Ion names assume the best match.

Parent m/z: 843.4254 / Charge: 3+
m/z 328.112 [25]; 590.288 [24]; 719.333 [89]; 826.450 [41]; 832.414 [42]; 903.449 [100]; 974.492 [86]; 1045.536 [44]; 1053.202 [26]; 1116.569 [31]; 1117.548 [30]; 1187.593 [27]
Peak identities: {"590.288": "y5", "719.333": "y6", "826.450": "b8", "832.414": "y7", "903.449": "y8", "974.492": "y9", "1045.536": "y10", "1116.569": "y11", "1187.593": "y12"}
Rank 1: VTQQNAALVEESAAAAAALEEQASR - probable, 90%
Elemental formula: C104H174N32O41
Calculated monoisotopic mass: 2527.2514 Da
Matched intensity: 86%
Protein: Methyl-accepting chemotaxis protein I (tsr, P02942)
Protein positions: 483-507

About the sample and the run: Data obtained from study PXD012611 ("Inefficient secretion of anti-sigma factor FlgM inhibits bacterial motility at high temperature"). Species of origin: Escherichia coli. Conditions of this sample: run type: fraction series; material: cells; pool: peptides of all growth temperatures (37°C and 42°C); extract: high pH reversed-phase peptide fraction. Digestion of the proteins employed trypsin. Source instrument: Q Exactive.